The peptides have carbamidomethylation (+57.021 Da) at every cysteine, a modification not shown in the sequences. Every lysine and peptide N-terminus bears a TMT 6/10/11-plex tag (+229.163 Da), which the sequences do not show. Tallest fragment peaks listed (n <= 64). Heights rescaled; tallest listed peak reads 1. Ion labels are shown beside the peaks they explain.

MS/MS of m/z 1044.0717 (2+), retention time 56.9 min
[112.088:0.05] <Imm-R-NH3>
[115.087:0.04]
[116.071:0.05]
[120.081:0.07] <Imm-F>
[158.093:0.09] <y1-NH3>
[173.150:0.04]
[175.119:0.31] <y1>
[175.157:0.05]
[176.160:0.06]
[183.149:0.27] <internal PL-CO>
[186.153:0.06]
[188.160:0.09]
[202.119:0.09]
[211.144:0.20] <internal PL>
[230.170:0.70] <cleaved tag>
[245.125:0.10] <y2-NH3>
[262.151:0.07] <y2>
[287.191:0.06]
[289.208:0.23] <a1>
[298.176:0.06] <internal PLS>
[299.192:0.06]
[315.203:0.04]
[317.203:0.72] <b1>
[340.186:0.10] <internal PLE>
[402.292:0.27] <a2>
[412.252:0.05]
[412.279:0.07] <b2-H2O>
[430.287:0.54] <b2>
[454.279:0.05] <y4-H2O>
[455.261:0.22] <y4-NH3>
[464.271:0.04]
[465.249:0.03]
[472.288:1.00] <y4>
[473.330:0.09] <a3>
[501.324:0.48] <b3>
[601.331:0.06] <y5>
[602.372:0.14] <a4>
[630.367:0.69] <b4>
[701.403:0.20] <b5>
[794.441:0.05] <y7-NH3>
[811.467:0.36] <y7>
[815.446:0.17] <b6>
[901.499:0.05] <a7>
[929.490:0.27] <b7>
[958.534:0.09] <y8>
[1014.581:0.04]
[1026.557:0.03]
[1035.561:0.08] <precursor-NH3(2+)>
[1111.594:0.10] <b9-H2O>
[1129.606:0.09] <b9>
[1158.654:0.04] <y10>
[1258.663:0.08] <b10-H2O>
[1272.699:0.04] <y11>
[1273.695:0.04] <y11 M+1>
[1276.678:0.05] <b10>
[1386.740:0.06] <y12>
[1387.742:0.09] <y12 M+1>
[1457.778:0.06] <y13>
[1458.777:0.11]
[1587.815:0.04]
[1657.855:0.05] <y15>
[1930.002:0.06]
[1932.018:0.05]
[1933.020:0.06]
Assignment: SLAEANNLSFPLEPLSR
Confidence in the match: almost certain, 99%
Modifications: only the fixed ones; Calculated mass: 2086.1262 Da; Precursor error: +1.3 ppm; Explained intensity: 88%; Backbone bonds with an ion: 13 of 16; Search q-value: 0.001; Species: Mus musculus; Observed mass: 2086.129 Da; Residues the ladder does not order: L8-S9, P11-L12, P14-L15

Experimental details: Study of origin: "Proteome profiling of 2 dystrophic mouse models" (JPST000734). Sample from Mus musculus. Muscle cryosections lysed in SDS, filter-aided digestion with trypsin, TMT10plex labelling, IPG-IEF pH 3.7-4.9 peptide fractionation; nanoLC C18 with DMSO/formic acid gradient, Q Exactive data-dependent top-5 HCD. Experimental condition: strain: C57BL/6 background; material: tibialis anterior muscle; health: mixed: healthy and Duchenne muscular dystrophy models; time: 16 weeks of age; multiplexed genotypes: wild type, mdx, mdx52 (3 mice each); fraction: IEF fraction 49. Protease for the digest: trypsin. Instrument: Q Exactive, HCD.